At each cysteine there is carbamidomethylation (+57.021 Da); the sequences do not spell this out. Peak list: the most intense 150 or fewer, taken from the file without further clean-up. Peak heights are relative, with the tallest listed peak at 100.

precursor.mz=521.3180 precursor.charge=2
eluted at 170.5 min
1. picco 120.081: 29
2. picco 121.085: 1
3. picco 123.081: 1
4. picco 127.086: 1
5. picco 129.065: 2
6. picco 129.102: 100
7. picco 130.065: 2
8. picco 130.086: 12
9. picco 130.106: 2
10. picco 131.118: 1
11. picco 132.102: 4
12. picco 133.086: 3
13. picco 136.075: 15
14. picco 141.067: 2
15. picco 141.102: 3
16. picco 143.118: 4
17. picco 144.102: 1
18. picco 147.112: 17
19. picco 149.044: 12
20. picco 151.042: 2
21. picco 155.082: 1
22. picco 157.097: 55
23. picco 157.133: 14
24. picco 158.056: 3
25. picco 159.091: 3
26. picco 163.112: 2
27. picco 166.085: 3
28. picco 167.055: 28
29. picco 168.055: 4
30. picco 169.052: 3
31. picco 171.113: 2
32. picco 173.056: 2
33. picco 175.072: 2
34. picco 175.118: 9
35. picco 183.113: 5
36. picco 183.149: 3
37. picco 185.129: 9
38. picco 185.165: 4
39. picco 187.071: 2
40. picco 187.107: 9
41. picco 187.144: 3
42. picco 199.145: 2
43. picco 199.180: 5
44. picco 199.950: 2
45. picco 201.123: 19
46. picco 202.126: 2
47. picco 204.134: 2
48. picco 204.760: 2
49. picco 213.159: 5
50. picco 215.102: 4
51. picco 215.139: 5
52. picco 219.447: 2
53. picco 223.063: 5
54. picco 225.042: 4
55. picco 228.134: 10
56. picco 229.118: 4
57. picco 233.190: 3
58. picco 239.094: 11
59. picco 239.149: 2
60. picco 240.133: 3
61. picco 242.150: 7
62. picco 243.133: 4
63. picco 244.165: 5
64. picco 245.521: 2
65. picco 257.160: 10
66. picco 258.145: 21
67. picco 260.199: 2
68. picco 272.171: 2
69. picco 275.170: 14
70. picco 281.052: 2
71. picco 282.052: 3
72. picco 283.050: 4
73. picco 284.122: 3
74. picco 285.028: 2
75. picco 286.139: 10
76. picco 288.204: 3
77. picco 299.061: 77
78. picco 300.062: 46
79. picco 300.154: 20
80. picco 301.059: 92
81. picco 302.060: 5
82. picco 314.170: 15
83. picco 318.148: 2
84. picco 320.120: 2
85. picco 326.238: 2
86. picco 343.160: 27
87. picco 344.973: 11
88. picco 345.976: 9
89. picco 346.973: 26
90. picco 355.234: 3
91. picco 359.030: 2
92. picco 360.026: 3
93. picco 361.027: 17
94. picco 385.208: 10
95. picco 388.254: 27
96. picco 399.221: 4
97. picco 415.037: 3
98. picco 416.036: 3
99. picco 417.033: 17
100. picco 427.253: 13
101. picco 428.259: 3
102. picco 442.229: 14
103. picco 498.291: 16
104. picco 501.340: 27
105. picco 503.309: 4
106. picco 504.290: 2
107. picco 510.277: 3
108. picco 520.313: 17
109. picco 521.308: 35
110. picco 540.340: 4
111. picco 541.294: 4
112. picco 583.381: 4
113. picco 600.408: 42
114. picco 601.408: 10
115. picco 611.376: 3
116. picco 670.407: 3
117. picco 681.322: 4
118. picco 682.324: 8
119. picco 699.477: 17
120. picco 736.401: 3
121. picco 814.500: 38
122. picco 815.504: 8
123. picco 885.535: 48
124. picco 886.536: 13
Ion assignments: 147.112 [y1 +K], 275.170 [y2 +Q], 388.254 [y3 +L], 501.340 [y4 +L], 600.408 [y5 +V], 699.477 [y6 +V], 814.500 [y7 +D], 885.535 [y8 +A], 157.097 [b1 +[+43.0058]-I], 228.134 [b2 +A], 343.160 [b3 +D], 442.229 [b4 +V], 541.294 [b5 +V], 130.086 [y1-NH3], 257.160 [y2-H2O], 258.145 [y2-NH3], 583.381 [y5-NH3], 129.102 [a1], 185.165 [int(VL-CO)], 187.071 [int(AD)], 187.107 [int(DV-CO)], 199.145 [int(VV)], 213.159 [int(VL)], 215.102 [int(DV)], 242.150 [int(LQ)], 286.139 [int(ADV)], 314.170 [int(DVV)], 355.234 [int(LLQ)], 385.208 [int(ADVV)], 427.253 [int(DVVL)], 130.106 [a1 13C], 428.259 [int(DVVL) 13C], 601.408 [y5 13C], 815.504 [y7 13C], 886.536 [y8 13C]
Proposed peptide: [+43.0058]-IADVVLLQK, confident
Mods: carbamylation on the N-terminus
Share of listed intensity explained: 46%
Protein match: Inositol 1,4,5-trisphosphate-gated calcium channel ITPR3 (ITPR3, Q14573)
Species: Homo sapiens
Order taken from the database: none

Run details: In terms of species, the sample is from Homo sapiens. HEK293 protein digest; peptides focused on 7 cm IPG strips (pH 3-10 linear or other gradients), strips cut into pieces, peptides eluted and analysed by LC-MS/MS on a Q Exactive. Experimental condition: run type: fraction series; strain: HEK293; material: cells; dose: 250 µg peptide; fraction: 01. Proteins were cut into peptides with trypsin. Fragmentation = HCD.